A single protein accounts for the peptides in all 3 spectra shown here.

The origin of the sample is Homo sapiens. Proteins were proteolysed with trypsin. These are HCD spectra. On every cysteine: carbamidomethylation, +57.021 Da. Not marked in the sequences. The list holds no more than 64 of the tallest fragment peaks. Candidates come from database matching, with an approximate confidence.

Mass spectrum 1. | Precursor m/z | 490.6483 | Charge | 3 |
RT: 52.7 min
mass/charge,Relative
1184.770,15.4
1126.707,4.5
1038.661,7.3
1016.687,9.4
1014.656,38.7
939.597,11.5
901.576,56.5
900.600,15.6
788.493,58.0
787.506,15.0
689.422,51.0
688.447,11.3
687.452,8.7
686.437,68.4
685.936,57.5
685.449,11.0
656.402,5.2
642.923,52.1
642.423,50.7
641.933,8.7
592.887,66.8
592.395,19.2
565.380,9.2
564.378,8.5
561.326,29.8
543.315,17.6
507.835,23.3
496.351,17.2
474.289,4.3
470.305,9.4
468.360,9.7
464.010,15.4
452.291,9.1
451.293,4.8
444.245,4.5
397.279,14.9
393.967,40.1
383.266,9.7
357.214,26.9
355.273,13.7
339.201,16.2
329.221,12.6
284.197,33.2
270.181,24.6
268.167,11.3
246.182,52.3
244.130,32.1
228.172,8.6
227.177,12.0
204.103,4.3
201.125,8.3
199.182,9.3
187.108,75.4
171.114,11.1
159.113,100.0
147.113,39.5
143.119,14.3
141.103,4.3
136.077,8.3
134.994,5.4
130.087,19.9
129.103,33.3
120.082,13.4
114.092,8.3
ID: VSVGLLLVKSVQ[+0.9840]VK
Probability: 0.99
Annotation:
159.113 → a2
187.108 → b2
686.437 → y13²⁺ M+1
592.887 → y11²⁺
788.493 → y7
685.936 → y13²⁺
901.576 → y8
246.182 → y2
642.923 → y12²⁺ M+1
689.422 → y6
642.423 → y12²⁺
147.113 → y1
1014.656 → y9
129.103 → y1-H2O
284.197 → GLL internal
244.130 → SVG internal
561.326 → y5
357.214 → y3-H2O
270.181 → VGL internal
507.835 → y9²⁺
130.087 → y1-NH3
543.315 → y5-H2O
1184.770 → y11
143.119 → GL-CO internal
227.177 → LL internal
268.167 → b3-H2O
171.114 → GL internal
383.266 → VGLL internal
199.182 → LL-CO internal
228.172 → y2-H2O
564.378 → y10²⁺
451.293 → y8²⁺
444.245 → KSVQ[+0.9840] internal
474.289 → y4

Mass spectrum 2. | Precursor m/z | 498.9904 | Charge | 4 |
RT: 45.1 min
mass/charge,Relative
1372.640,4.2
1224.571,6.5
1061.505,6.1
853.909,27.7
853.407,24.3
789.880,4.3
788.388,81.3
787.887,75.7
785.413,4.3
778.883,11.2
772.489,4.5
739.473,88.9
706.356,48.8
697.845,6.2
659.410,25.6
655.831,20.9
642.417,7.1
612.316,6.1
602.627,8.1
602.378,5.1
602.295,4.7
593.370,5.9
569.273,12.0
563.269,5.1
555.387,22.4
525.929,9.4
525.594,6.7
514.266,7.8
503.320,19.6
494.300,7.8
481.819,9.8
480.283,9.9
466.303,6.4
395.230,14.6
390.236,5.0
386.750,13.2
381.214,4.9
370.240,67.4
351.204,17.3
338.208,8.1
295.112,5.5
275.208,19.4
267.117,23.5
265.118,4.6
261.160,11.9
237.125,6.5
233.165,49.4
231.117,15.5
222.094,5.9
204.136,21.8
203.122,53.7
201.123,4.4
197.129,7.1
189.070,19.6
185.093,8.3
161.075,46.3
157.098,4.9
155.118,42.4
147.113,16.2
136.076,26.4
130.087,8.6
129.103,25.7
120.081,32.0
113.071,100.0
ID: GMVMYTSKDRYFYFGK
Probability: 0.99
Annotation:
788.388 → y12²⁺ M+1
787.887 → y12²⁺
706.356 → y11²⁺
161.075 → a2
120.081 → imm. F
853.909 → y13²⁺ M+1
136.076 → imm. Y
129.103 → y1-H2O
853.407 → y13²⁺
204.136 → y2
655.831 → y10²⁺
189.070 → b2
351.204 → y3
147.113 → y1
569.273 → y13³⁺
778.883 → y12-H2O²⁺
525.929 → y12³⁺ M+1
130.087 → y1-NH3
602.627 → y14³⁺ M+1
514.266 → y4
525.594 → y12³⁺
697.845 → y11-NH3²⁺
612.316 → y9²⁺
602.295 → y14³⁺

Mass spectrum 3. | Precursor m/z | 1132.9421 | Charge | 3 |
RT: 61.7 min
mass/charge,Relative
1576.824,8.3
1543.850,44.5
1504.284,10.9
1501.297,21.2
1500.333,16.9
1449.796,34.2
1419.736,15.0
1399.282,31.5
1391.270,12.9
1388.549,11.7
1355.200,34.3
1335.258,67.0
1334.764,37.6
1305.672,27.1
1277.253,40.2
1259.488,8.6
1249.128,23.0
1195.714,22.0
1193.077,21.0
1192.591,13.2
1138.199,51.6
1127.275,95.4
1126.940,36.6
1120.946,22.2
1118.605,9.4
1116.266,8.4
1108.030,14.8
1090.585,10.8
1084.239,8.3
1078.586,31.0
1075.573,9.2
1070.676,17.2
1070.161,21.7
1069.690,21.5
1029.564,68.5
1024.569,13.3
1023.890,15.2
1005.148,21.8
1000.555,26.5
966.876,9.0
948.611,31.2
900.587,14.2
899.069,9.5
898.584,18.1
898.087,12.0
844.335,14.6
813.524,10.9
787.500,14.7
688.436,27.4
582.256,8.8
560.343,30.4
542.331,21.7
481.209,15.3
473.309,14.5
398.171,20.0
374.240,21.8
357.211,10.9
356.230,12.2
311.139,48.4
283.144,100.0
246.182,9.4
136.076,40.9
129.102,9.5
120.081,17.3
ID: YFSTTEDYDHEITGLRVSVGLLLVKSVQVK
Probability: 0.99
Annotation:
283.144 → a2
1127.275 → prec-NH3³⁺
1029.564 → y28³⁺
1335.258 → y24²⁺ M+1
1138.199 → y21²⁺
311.139 → b2
1543.850 → y28²⁺
136.076 → imm. Y
1277.253 → y23²⁺
1334.764 → y24²⁺
1126.940 → prec-H2O³⁺
1355.200 → b24²⁺
1449.796 → y26²⁺
1399.282 → y25²⁺
948.611 → y18²⁺
1078.586 → y29³⁺
560.343 → y5
688.436 → y6
1305.672 → b23²⁺
1000.555 → y27³⁺
1249.128 → b22²⁺
1195.714 → y22²⁺
374.240 → y3
1005.148 → y19²⁺
542.331 → y5-H2O
398.171 → b3
898.584 → y17²⁺ M+1
120.081 → imm. F
1500.333 → y27²⁺
481.209 → b4-H2O
787.500 → y7
844.335 → b7
473.309 → y4
900.587 → y8
1192.591 → b21²⁺
356.230 → y3-H2O
898.087 → y17²⁺
1388.549 → b11
357.211 → y3-NH3
129.102 → y1-H2O
246.182 → y2
582.256 → b5-H2O
1259.488 → b10

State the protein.
Pancreatic adenocarcinoma up-regulated factor (ZG16B, Q96DA0).

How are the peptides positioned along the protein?
YFSTTEDYDHEITGLRVSVGLLLVKSVQVK (27-56), VSVGLLLVKSVQVK (43-56), GMVMYTSKDRYFYFGK (96-111).

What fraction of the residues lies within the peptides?
46/172 residues (27%).